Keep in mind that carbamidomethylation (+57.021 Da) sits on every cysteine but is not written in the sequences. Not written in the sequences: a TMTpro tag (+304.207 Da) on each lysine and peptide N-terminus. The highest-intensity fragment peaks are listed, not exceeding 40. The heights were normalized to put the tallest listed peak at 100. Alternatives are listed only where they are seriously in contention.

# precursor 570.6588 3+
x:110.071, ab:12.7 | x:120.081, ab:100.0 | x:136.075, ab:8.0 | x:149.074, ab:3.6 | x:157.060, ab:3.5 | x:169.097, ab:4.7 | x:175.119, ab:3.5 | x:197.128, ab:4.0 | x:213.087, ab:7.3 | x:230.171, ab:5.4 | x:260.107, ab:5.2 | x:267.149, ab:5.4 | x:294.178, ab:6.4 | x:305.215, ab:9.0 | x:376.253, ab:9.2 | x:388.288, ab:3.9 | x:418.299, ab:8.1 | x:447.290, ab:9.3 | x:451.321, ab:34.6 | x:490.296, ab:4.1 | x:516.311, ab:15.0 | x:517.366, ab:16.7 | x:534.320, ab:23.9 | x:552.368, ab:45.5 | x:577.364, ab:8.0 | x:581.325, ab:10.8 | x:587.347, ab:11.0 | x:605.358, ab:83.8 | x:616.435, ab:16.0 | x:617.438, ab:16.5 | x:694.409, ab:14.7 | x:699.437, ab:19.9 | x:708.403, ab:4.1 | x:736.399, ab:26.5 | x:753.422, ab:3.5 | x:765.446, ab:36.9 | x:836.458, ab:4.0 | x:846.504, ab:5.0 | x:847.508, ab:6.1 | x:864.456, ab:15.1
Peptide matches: {"AASAMQFFTK": "99%"}
Intensity explained: 68%
From protein: GTP cyclohydrolase 1 (GCH1, P30793)
Location: 98-107
Species: Homo sapiens
Stretches of unproven order: none
Fragment matches:
451.321: y1
552.368: y2
699.437: y3
846.504: y4
376.253: b1
447.290: b2
534.320: b3
605.358: b4
736.399: b5
864.456: b6
516.311: b3-H2O
587.347: b4-H2O
577.364: a4
708.403: a5
836.458: a6
260.107: internal MQ
120.081: immonium F
305.215: whole tag

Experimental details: Sample organism: Homo sapiens. Sample conditions: material: cells. Peptides were produced with trypsin as the protease. The fragments were produced by HCD.